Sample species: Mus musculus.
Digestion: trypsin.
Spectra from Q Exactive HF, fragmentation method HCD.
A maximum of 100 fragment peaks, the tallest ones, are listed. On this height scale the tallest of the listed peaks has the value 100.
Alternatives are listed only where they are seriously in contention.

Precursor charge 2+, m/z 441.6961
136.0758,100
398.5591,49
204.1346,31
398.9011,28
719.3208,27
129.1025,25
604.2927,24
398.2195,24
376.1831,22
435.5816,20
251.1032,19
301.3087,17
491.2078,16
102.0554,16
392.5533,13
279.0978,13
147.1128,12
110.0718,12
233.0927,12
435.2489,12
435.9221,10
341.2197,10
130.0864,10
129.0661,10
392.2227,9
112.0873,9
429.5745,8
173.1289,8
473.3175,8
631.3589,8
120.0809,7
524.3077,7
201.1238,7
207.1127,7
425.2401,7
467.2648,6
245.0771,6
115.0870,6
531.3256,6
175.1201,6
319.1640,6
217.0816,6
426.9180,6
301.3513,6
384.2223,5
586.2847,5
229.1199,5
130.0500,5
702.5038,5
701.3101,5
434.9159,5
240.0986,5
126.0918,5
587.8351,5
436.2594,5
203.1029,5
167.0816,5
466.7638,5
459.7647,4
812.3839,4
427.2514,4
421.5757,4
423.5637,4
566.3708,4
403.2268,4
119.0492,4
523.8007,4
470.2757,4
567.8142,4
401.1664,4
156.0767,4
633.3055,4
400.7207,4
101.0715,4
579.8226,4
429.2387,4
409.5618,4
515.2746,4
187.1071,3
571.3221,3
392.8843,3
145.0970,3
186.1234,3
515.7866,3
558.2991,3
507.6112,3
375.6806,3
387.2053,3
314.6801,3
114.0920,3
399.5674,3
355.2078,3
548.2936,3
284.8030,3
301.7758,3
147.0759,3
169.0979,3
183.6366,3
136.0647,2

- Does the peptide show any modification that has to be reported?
  None to report.

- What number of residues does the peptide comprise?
  It contains 8 residues.

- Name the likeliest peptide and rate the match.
  YDLDGDGK 99%

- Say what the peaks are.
  136.0758 -> Y immonium, 204.1346 -> y2, 719.3208 -> y7, 129.1025 -> y1-H2O, 604.2927 -> y6, 376.1831 -> y4, 251.1032 -> a2, 491.2078 -> y5, 279.0978 -> b2, 147.1128 -> y1, 130.0864 -> y1-NH3, 319.1640 -> y3, 586.2847 -> y6-H2O, 701.3101 -> y7-H2O, 401.1664 -> int DLDG, 187.1071 -> y2-NH3, 186.1234 -> y2-H2O